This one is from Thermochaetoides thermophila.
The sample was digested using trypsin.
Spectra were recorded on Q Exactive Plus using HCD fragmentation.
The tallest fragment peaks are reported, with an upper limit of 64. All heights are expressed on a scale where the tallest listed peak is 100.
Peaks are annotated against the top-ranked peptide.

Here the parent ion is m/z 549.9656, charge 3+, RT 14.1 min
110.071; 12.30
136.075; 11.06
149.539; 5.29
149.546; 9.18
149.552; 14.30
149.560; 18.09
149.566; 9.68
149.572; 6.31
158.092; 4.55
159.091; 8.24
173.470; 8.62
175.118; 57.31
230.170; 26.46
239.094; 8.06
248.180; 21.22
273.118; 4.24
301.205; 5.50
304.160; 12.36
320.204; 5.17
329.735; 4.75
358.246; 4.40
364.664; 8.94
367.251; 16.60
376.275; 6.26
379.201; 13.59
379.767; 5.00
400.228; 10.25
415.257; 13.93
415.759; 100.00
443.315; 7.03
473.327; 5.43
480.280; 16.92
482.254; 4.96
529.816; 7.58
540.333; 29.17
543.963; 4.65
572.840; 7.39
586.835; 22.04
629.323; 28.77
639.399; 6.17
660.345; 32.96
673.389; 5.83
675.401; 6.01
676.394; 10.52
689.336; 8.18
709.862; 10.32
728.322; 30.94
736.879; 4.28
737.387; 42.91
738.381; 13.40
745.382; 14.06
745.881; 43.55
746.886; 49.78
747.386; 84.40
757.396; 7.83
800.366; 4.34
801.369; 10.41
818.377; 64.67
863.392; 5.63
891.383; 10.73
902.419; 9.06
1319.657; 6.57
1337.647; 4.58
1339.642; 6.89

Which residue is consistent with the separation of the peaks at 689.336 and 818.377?
Gap of 129.041 observed, consistent with residue mass 129.043 for glutamate (E).

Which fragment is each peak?
y1-NH3 at 158.092, Imm-W at 159.091, y1 at 175.118, cleaved tag at 230.170, y2-NH3 at 273.118, b1 at 301.205, b2 2+ at 329.735, b3 2+ at 358.246, b4 2+ at 415.759, b5 2+ at 480.280, b6 2+ at 529.816, p-H2O 3+ at 543.963, b7 2+ at 586.835, y5 at 689.336, b9 2+ at 737.387, y6-H2O at 800.366, y6 at 818.377

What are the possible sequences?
{"(tmt)-AK(tmt)GN(deam)EVNWDR": "firm"}

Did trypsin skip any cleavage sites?
1 skipped, after K2.

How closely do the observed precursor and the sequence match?
The deviation from the calculated m/z of 549.9667 is -2.0 ppm.

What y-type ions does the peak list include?
y1, y5 and y6.

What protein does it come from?
UTP--glucose-1-phosphate uridylyltransferase (CTHT_0053750, G0SBJ0, Chaetomium thermophilum), residues 168 to 177.